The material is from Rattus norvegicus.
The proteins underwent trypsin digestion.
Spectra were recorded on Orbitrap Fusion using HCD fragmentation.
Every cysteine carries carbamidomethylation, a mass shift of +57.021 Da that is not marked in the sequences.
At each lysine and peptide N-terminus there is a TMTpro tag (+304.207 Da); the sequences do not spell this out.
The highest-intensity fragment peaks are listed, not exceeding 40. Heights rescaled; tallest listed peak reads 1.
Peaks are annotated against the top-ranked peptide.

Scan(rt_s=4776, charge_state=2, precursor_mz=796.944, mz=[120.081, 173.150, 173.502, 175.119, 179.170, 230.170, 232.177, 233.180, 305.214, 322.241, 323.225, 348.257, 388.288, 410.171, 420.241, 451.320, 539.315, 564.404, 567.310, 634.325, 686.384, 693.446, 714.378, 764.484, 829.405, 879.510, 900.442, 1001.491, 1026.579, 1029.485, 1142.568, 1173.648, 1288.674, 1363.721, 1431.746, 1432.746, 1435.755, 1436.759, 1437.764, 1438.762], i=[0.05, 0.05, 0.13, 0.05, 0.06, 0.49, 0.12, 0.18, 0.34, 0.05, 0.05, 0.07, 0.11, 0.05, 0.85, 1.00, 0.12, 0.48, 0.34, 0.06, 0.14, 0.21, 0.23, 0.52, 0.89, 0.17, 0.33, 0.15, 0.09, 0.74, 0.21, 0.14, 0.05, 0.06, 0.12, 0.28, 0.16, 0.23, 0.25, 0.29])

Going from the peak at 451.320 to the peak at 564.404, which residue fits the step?
A difference of 113.084 is observed; it matches leucine or isoleucine (L/I), residue mass 113.084.

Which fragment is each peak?
120.081: imm F, 305.214: cleaved tag, 410.171: internal-FFD, 420.241: b1, 451.320: y1, 539.315: a2, 564.404: y2, 567.310: b2, 686.384: a3, 693.446: y3, 714.378: b3, 764.484: y4, 829.405: b4, 879.510: y5, 900.442: b5, 1001.491: a6, 1026.579: y6, 1029.485: b6, 1142.568: b7, 1173.648: y7

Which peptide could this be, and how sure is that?
DFFDAEIK 99%